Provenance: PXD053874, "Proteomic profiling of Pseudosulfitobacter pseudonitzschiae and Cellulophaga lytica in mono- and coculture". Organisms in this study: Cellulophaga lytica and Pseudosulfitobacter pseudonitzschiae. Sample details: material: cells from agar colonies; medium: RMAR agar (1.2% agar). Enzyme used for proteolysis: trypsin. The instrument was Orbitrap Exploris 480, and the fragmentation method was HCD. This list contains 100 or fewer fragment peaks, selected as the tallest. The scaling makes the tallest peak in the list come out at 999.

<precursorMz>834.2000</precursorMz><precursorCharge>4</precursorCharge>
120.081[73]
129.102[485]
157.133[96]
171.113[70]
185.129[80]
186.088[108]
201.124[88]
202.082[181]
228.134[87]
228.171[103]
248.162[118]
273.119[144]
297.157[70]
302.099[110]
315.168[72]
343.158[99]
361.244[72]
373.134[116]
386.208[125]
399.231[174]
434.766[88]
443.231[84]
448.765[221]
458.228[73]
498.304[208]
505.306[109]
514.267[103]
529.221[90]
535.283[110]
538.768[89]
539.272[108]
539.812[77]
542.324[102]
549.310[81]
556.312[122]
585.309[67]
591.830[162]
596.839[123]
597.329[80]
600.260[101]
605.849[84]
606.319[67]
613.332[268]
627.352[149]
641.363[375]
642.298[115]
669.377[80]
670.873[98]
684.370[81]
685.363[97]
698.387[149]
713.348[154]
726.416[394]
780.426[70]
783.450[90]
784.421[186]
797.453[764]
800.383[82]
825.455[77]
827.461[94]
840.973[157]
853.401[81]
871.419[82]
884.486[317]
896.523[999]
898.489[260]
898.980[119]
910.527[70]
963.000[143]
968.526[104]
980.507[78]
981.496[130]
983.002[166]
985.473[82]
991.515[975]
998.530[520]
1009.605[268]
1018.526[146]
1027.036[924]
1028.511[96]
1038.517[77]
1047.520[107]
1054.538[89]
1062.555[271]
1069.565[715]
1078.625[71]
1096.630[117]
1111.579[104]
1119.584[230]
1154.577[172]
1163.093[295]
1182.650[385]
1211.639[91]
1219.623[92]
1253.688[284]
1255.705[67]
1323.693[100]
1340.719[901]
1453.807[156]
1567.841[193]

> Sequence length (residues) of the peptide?
The peptide is 33 residues long.

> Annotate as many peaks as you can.
248.162 [y2 +TK], 361.244 [y3 +L], 498.304 [y4 +H], 827.461 [y7 +TLD], 884.486 [y8 +G], 998.530 [y9 +N], 1069.565 [y10 +A], 535.283 [y10++], 1182.650 [y11 +L], 591.830 [y11++], 1253.688 [y12 +A], 627.352 [y12++], 1340.719 [y13 +S], 1453.807 [y14 +I], 1567.841 [y15 +N], 784.421 [y15++], 840.973 [y16++ +I], 898.489 [y17++ +D], 963.000 [y18++ +E], 991.515 [y19++ +G], 1027.036 [y20++ +A], 1062.555 [y21++ +A], 1119.584 [y22++ +N], 1163.093 [y23++ +S], 1219.623 [y24++ +L], 228.171 [b2 +VK], 613.332 [b6], 726.416 [b7 +I], 797.453 [b8 +A], 399.231 [b8++], 896.523 [b9 +V], 448.765 [b9++], 1009.605 [b10 +L], 505.306 [b10++], 1096.630 [b11 +S], 605.849 [b12++ +N], 641.363 [b13++ +A], 129.102 [y1-H2O], 980.507 [y9-H2O], 981.496 [y9-NH3], 1323.693 [y13-NH3], 983.002 [y19-NH3++], 1018.526 [y20-NH3++], 1154.577 [y23-NH3++], 780.426 [b8-NH3], 1078.625 [b11-H2O], 539.812 [b11-H2O++], 596.839 [b12-H2O++], 597.329 [b12-NH3++], 157.133 [internal AI-CO], 171.113 [internal AV], 185.129 [internal AI], 186.088 [internal QG], 201.124 [internal LS], 202.082 [internal SN], 228.134 [internal IN], 273.119 [internal SNA], 297.157 [internal LSN-H2O], 302.099 [internal GED], 315.168 [internal LSN], 373.134 [internal AGED]

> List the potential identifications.
VKQGEAIAVLSNAAGEDINISALANGTLDHLTK (high)